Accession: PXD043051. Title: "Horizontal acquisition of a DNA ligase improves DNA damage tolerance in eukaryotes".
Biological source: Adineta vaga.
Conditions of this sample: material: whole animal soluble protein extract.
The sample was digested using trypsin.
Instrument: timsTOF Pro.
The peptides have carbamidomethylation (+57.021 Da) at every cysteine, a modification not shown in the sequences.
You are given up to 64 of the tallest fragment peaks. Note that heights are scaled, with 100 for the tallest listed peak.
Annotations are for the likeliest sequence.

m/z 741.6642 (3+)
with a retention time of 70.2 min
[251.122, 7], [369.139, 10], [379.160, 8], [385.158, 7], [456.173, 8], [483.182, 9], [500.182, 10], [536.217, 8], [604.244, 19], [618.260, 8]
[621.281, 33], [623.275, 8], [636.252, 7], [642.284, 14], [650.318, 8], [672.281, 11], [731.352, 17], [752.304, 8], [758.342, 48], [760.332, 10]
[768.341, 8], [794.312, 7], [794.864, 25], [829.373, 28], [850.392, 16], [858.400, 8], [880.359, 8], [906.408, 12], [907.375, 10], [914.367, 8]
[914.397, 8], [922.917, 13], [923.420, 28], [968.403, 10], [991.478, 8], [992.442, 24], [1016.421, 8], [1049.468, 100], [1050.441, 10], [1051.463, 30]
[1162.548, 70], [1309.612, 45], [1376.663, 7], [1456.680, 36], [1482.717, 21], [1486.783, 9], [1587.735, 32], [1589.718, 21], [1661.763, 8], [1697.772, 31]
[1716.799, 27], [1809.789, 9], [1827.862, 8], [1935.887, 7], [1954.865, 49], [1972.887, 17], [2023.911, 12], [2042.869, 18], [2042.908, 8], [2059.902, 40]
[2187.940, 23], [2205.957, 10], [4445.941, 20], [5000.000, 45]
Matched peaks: 621.281 -> y5; 758.342 -> y6; 829.373 -> y7; 992.442 -> y8; 1049.468 -> y9; 1162.548 -> y10; 1309.612 -> y11; 1456.680 -> y12; 1587.735 -> y13; 858.400 -> y14²⁺; 922.917 -> y15²⁺; 1972.887 -> y16; 2059.902 -> y17; 379.160 -> b3; 636.252 -> b5; 914.367 -> b7; 923.420 -> b15²⁺; 604.244 -> y5-NH3; 1954.865 -> y16-H2O; 2042.908 -> y17-NH3; 618.260 -> b5-H2O; 914.397 -> b15-H2O²⁺; 536.217 -> EQMF internal
First choice: YSQEQMFFIGYAHGWCAK
Match confidence: secure
Modified residues: only the fixed ones
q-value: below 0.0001
Observed mass: 2221.971 Da